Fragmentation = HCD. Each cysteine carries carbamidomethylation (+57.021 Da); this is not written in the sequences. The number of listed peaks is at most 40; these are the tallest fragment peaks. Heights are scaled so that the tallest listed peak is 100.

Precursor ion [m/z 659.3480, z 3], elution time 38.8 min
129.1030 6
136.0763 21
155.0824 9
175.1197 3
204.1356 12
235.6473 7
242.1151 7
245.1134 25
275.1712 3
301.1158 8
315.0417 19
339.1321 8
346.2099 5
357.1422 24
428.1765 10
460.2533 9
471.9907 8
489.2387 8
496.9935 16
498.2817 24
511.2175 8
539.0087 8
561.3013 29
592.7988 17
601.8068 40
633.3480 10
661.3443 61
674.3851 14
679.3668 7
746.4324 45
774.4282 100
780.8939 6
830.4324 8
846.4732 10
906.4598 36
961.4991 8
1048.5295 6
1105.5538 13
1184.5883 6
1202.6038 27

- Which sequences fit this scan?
  RQNVYIPGSN[Deamidated]ATLTNAAGK
Posterior probability: 0.99
Not ruled out: none in contention

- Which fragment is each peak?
  129.1030	y(1)-H2O
136.0763	imm. Y
155.0824	int. PG
204.1356	y(2)
242.1151	int. PGS
275.1712	y(3)
346.2099	y(4)
357.1422	int. PGSN[Deamidated]
428.1765	int. PGSN[Deamidated]A
460.2533	y(5)
498.2817	b(4)
561.3013	y(6)
601.8068	y(13)++
633.3480	a(5)
661.3443	b(5)
674.3851	y(7)
746.4324	a(6)
774.4282	b(6)
846.4732	y(9)
906.4598	b(18)-H2O++
961.4991	y(10)
1048.5295	y(11)
1105.5538	y(12)
1202.6038	y(13)